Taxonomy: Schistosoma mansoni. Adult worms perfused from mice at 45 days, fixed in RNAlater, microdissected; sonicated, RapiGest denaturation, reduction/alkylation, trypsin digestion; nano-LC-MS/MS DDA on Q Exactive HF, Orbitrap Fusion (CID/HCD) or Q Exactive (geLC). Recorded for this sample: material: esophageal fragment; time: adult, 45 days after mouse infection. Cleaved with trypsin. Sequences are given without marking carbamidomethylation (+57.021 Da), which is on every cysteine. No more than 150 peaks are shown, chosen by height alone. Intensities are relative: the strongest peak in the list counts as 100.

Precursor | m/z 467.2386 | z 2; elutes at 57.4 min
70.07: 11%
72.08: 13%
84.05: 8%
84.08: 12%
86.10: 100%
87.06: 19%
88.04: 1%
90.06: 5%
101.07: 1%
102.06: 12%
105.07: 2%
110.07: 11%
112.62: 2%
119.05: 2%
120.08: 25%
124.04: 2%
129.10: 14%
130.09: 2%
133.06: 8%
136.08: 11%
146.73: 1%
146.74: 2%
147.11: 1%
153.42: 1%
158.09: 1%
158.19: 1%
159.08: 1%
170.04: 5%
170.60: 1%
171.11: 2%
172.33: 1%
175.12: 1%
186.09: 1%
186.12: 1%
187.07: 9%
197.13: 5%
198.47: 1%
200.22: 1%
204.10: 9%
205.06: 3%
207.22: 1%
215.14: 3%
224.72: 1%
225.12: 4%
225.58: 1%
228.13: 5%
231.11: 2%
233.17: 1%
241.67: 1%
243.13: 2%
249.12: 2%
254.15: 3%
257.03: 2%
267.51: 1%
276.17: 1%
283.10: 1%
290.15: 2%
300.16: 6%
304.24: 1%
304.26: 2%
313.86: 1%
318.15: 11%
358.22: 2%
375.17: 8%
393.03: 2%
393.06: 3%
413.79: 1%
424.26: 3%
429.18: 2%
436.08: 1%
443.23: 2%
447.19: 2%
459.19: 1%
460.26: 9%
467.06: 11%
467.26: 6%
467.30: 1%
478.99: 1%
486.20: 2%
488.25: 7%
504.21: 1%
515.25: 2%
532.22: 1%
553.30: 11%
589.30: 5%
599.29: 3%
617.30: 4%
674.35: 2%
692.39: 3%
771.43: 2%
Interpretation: M[Oxidation]GIGLELNA
Estimated probability: 99%
Other possibilities: -
Modified residues: oxidation on M1
Formula: C39H68N10O14S
Monoisotopic mass: 932.4637 Da
Share of listed intensity explained: 52%
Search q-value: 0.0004
Annotation:
84.05: E-H2O immonium
86.10: L/I immonium
87.06: N immonium
90.06: y1
102.06: E immonium
186.09: y2-H2O
187.07: y2-NH3
204.10: y2
205.06: b2
228.13: int GIG
254.15: b3-CH4SO
290.15: a3
300.16: y3-NH3
318.15: b3
375.17: b4
424.26: b5-CH4SO
460.26: a5
488.25: b5
553.30: b6-CH4SO
589.30: a6
599.29: b6-H2O
617.30: b6